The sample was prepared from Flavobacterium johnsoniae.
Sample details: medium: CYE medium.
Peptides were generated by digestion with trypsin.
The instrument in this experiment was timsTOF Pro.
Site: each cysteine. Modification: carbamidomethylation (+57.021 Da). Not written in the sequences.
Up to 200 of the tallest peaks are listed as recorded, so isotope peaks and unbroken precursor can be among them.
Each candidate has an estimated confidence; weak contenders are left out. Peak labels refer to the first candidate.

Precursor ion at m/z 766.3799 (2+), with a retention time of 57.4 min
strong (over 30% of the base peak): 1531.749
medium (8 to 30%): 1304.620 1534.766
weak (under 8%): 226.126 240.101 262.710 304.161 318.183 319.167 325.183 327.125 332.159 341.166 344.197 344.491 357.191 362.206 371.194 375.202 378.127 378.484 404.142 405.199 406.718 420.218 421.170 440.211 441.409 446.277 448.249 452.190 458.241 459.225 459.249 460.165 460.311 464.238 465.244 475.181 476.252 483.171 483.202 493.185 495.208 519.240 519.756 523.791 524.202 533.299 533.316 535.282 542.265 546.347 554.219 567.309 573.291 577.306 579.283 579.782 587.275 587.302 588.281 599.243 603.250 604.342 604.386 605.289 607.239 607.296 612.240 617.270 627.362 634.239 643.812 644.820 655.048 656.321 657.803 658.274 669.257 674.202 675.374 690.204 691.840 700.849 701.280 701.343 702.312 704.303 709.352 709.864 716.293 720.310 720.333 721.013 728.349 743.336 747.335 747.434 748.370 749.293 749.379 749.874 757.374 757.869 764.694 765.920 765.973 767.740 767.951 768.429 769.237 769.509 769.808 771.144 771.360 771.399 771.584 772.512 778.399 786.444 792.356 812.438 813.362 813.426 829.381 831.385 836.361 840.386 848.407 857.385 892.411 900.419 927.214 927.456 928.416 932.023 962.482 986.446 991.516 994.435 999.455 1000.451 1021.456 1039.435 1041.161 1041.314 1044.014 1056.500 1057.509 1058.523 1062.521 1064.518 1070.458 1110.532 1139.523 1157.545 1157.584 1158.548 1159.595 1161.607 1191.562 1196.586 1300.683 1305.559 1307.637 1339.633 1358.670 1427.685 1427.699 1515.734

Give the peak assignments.
y3 +GSR (319.167), y4 +T (420.218), y5 +L (533.299), y6 +A (604.342), y7 +A (675.374), y8 +H (812.438), y8^2 (406.718), y9 +D (927.456), y9^2 (464.238), y10 +E (1056.500), y11 +T (1157.545), y11^2 (579.283), y12 +F (1304.620), y13^2 +L (709.352), b3 +NLF (375.202), b4 +T (476.252), b5 +E (605.289), b6 +D (720.310), b7 +H (857.385), b8 +A (928.416), b9 +A (999.455), b11^2 +LT (607.296), y6-17 (587.302), y10-18^2 (519.756), y11-18 (1139.523), y12-18^2 (643.812), y13-17^2 (700.849), b3-18 (357.191), b4-18 (458.241), b4-17 (459.225), b5-18 (587.275), b6-18 (702.312), b13-18 (1339.633), a7 (829.381), a8 (900.419), precursor-18^2 (757.374), precursor-17^2 (757.869), precursor (1531.749), internal LFT-18 (344.197), internal LFT (362.206), y11^2 M+1 (579.782), b5-18 M+1 (588.281), b9 M+1 (1000.451), y10 M+1 (1057.509), y11 M+1 (1158.548)

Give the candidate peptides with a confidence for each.
NLFTEDHAALTGSR
Match confidence: 99%

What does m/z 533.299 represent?
You are looking at y5 at m/z 533.299, which corresponds to the last 5 residues (LTGSR), charge 1+.

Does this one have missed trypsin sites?
Missed sites: 0.